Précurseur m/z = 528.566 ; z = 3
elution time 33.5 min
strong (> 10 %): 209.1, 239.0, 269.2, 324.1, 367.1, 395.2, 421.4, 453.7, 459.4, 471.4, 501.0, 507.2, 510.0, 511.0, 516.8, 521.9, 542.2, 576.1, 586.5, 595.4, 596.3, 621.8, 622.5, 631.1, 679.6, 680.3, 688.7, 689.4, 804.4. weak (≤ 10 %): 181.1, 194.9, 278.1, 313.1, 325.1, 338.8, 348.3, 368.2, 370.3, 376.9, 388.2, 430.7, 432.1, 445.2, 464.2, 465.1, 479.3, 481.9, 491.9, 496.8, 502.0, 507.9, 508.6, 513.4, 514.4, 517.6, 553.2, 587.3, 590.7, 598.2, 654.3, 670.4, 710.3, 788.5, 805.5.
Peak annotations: 181.1 a2 | 209.1 b2 | 324.1 b3 | 388.2 y3 | 395.2 b4 | 459.4 y12^3+ | 471.4 y8^2+ | 496.8 b9^2+ | 521.9 y9^2+ | 542.2 b5 | 595.4 y10^2+ | 621.8 y11-18^2+ | 631.1 y11^2+ | 804.4 y7 | 805.5 y7 isotope
Leading candidate: [Gln->pyro-Glu]-QPDAM[Oxidation]THPDGM[Oxidation]QIK (near certain)
PTMs: cyclisation to pyroglutamate on the N-terminus, oxidation on M5 and oxidation on M11 | Elemental formula: C65H102N18O24S2 | Calculated monoisotopic mass: 1582.6756 Da | Matched intensity: 39% | Bond coverage: 8 of 13 | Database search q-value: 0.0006 | Order not shown by the fragments: Q1-P2, P8-D9, G10-M11, Q12-K14

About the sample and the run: Proteolytic enzyme: trypsin. Precursors were fragmented using CID. Fragment tolerance: 0.5 m/z.